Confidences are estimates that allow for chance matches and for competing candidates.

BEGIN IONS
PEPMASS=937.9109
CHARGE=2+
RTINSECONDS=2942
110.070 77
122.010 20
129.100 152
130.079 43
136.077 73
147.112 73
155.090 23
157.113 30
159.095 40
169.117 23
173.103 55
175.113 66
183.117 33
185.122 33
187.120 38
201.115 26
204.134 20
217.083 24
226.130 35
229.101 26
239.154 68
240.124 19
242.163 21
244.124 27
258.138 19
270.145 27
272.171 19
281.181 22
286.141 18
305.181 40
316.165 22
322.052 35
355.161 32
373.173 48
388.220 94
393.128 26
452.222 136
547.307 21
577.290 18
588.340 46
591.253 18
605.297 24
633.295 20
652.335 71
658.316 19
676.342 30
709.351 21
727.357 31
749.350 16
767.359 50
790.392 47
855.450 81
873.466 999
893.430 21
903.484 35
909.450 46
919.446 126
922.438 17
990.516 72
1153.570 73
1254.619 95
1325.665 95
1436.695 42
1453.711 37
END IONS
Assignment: GN[+0.9840]C[+45.9877]VQATYSLNEDATIK with an M+1 precursor, good, 85%
Mods: deamidation on N2 and methylthio (MMTS) blocking on C3 | Calculated mass: 1872.8234 Da | Matched intensity: 25% | Bond coverage: 11 of 16
Identified fragments: 129.100 y1-H2O, 136.077 imm Y, 147.112 y1, 322.052 b3, 547.307 y5, 577.290 y10(2+), 676.342 y6, 727.357 y13(2+), 790.392 y7, 903.484 y8, 990.516 y9, 1153.570 y10, 1254.619 y11, 1325.665 y12, 1436.695 y13-NH3, 1453.711 y13

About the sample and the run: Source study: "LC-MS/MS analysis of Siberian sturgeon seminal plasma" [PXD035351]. Sample organism: Acipenser baerii. Conditions of this sample: material: seminal plasma; treatment: LH-RH injection. Digestion enzyme: trypsin. MS used: Orbitrap Exploris 480.